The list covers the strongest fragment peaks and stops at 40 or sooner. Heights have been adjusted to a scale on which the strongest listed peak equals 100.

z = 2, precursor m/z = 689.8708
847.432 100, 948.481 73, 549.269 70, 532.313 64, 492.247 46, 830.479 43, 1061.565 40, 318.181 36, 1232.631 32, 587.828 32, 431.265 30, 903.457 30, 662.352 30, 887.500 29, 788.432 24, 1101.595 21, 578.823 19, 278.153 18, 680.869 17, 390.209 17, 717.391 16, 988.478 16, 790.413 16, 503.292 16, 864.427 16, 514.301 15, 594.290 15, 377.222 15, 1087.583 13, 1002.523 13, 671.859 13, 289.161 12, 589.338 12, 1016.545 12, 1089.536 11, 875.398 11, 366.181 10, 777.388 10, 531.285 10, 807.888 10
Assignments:
278.15 y2+
377.22 y3+
492.25 y4+
549.27 y5+
662.35 y6+
790.41 y7+
847.43 y8+
948.48 y9+
1061.57 y10+
531.29 y10++
587.83 y11++
318.18 b3+
431.27 b4+
532.31 b5+
589.34 b6+
717.39 b7+
830.48 b8+
887.50 b9+
1002.52 b10+
1101.60 b11+
1232.63 b12+
578.82 y11-H2O++
514.30 b5-H2O+
680.87 precursor-H2O++
Candidate sequences: {"GFILTGQLGDVMK": "confident, 99%"}
Elemental formula: C62H103N15O18S
Precursor mass error: -4.0 ppm
Share of listed intensity explained: 77%
Cleavages seen: 11 of 12
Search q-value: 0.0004
Residues whose order the peaks leave open: G1-F2

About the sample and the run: Digestion was done with trypsin. Fragment spectra were generated by CID and measured on LTQ Orbitrap Velos.